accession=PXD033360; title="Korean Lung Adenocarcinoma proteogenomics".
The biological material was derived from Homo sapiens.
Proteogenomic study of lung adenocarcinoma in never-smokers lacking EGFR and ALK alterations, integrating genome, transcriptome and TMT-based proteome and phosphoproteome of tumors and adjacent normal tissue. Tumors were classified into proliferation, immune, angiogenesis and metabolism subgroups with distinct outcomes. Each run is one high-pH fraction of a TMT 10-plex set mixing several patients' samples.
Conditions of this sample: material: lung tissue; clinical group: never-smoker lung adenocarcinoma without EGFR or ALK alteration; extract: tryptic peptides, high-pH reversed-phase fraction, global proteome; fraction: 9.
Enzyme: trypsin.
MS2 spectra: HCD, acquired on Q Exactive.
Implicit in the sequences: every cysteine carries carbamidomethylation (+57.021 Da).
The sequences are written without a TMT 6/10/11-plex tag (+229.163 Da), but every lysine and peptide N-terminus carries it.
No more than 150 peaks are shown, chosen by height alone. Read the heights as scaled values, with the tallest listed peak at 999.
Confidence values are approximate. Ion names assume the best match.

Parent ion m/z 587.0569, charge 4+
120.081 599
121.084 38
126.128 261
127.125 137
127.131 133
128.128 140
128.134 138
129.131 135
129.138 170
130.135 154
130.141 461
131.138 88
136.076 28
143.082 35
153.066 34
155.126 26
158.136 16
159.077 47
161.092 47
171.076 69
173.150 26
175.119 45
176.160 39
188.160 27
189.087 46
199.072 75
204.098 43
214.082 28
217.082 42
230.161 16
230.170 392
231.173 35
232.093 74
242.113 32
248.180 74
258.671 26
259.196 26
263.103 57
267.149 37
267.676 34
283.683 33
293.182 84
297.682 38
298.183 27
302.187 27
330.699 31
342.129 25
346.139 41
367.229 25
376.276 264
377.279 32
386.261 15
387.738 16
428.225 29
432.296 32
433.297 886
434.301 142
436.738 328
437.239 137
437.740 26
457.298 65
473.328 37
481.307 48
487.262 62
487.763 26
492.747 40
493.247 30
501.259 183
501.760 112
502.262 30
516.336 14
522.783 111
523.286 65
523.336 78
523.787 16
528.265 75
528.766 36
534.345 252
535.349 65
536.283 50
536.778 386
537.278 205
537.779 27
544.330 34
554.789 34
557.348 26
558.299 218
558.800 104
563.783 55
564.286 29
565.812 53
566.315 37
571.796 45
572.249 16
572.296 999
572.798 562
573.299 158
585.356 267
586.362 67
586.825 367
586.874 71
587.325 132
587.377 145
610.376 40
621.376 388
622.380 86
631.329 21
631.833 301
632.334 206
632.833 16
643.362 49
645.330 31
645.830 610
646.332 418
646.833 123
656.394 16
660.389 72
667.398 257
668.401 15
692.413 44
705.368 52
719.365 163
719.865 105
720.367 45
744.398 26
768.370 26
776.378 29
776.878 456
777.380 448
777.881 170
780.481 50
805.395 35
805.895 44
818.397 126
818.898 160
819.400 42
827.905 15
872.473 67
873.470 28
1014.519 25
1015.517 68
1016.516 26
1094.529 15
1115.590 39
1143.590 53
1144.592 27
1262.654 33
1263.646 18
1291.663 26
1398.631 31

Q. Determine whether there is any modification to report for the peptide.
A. No reportable modification.

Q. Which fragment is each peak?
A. F immonium = 120.081; F immonium 13C = 121.084; reporter = 126.128; reporter = 127.125; reporter = 127.131; reporter = 128.128; reporter = 128.134; reporter = 129.131; reporter = 129.138; reporter = 130.135; reporter = 130.141; reporter = 131.138; internal AA = 143.082; internal AS = 159.077; internal ST-CO = 161.092; internal ST-H2O = 171.076; internal ST = 189.087; internal DT-H2O = 199.072; internal DT = 217.082; cleaved tag = 230.170; cleaved tag 13C = 231.173; y3-H2O++ = 258.671; internal FD = 263.103; y3++ = 267.676; y4-H2O++ = 302.187; b3++ = 330.699; internal PDE = 342.129; b1 = 367.229; y1 = 376.276; y1 13C = 377.279; b5-NH3++ = 428.225; y2 = 433.297; y2 13C = 434.301; b5++ = 436.738; b5++ 13C = 437.239; b5++ 13C2 = 437.740; b6-NH3++ = 492.747; b6-NH3++ 13C = 493.247; b6++ = 501.259; b6++ 13C = 501.760; b6++ 13C2 = 502.262; y3-H2O = 516.336; b7-NH3++ = 528.265; b7-NH3++ 13C = 528.766; y3 = 534.345; y3 13C = 535.349; b7++ = 536.778; b7++ 13C = 537.278; b7++ 13C2 = 537.779; b8-NH3++ = 563.783; b8-NH3++ 13C = 564.286; b8++ = 572.296; b8++ 13C = 572.798; b8++ 13C2 = 573.299; y4 = 621.376; y4 13C = 622.380; b3-NH3 = 643.362; b9++ = 645.830; b9++ 13C = 646.332; b9++ 13C2 = 646.833; b3 = 660.389; y5 = 692.413; b10++ = 719.365; b10++ 13C = 719.865; b10++ 13C2 = 720.367; b11-NH3++ = 768.370; b11++ = 776.878; b11++ 13C = 777.380; b11++ 13C2 = 777.881; b12-H2O++ = 818.397; b12-H2O++ 13C = 818.898; b12-H2O++ 13C2 = 819.400; b5 = 872.473; b5 13C = 873.470; a8 = 1115.590; b8 = 1143.590; b8 13C = 1144.592

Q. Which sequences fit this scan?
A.
1. HRHPDEAAFFDTASTGK: confident, 99%

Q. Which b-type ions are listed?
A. b1, b3, b5, b6, b7, b8, b9, b10 and b11.

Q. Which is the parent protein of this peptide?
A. Fibrinogen alpha chain (FGA, P02671), residues 511 to 527.

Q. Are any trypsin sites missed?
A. 1, after R2.

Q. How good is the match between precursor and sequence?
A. Taking 587.0564 as the calculated m/z, the error equals +0.8 ppm.